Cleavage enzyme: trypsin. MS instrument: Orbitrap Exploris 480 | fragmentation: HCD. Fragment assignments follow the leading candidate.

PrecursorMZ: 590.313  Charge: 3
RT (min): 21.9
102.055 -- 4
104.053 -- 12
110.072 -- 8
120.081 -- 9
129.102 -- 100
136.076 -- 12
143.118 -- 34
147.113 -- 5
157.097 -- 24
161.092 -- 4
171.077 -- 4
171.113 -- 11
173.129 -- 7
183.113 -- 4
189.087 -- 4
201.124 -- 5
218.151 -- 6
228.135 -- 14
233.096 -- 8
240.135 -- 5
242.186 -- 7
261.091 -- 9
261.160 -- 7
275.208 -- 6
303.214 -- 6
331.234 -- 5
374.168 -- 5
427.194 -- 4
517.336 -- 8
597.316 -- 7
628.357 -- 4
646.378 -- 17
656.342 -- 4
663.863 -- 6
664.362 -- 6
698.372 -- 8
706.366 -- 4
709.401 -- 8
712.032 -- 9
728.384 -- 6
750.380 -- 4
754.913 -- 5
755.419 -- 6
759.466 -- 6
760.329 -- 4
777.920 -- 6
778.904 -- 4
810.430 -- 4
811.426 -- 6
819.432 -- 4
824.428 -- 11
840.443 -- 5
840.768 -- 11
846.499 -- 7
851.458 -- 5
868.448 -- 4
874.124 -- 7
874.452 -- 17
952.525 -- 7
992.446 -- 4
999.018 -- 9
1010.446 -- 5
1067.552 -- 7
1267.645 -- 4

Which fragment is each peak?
[(102.055, "imm E"), (104.053, "imm M"), (129.102, "y1-H2O"), (136.076, "imm Y"), (147.113, "y1"), (233.096, "a2"), (261.091, "b2"), (275.208, "y2"), (517.336, "y4"), (646.378, "y5"), (698.372, "y11²⁺"), (754.913, "y12²⁺"), (755.419, "y12²⁺ M+1"), (759.466, "y6"), (810.430, "y13-H2O²⁺"), (819.432, "y13²⁺"), (846.499, "y7"), (992.446, "b8-H2O"), (1010.446, "b8"), (1267.645, "y10")]

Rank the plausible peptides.
MEIKEEYSIELEKK - 90%

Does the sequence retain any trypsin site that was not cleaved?
2 (after K4 and K13).

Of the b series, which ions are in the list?
b2 and b8.

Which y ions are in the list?
y1, y2, y4, y5, y6, y7, y10, y11, y12 and y13.